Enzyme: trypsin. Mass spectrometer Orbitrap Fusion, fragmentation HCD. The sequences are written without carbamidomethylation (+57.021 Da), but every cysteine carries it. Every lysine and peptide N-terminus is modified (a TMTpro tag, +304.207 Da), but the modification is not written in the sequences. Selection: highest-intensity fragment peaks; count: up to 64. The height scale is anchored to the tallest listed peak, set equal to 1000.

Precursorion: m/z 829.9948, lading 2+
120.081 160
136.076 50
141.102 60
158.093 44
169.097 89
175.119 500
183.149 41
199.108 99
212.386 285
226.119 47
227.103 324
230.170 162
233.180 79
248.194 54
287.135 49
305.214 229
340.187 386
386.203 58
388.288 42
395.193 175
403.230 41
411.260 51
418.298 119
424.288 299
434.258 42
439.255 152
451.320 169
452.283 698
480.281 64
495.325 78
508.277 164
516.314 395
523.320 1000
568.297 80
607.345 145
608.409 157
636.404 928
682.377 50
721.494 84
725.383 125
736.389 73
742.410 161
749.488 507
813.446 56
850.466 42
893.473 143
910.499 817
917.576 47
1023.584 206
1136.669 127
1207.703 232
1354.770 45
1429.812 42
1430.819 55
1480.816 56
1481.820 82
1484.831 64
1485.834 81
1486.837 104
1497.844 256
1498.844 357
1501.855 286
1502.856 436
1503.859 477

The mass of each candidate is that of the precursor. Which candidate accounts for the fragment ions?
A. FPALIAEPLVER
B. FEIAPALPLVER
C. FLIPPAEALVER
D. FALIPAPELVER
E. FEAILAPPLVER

D - FALIPAPELVER. Matched b and y ions: 8 for A, 5 for B, 5 for C, 14 for D and 5 for E.

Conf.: near certain, 99%
Labelled peaks: 120.081 immonium F, 141.102 PA-CO internal, 158.093 y1-NH3, 169.097 PA internal, 175.119 y1, 199.108 PE-CO internal, 227.103 PE internal, 287.135 y2-NH3, 305.214 tag ion, 340.187 PEL internal, 386.203 y3-NH3, 395.193 PAPE internal, 403.230 y3, 424.288 a1, 439.255 PELV internal, 452.283 b1, 495.325 a2, 508.277 PAPEL internal, 516.314 y4, 523.320 b2, 568.297 PELVE internal, 607.345 PAPELV internal, 608.409 a3, 636.404 b3, 721.494 a4, 725.383 y6-NH3, 742.410 y6, 749.488 b4, 813.446 y7, 893.473 y8-NH3, 910.499 y8, 917.576 b6, 1023.584 y9, 1136.669 y10, 1207.703 y11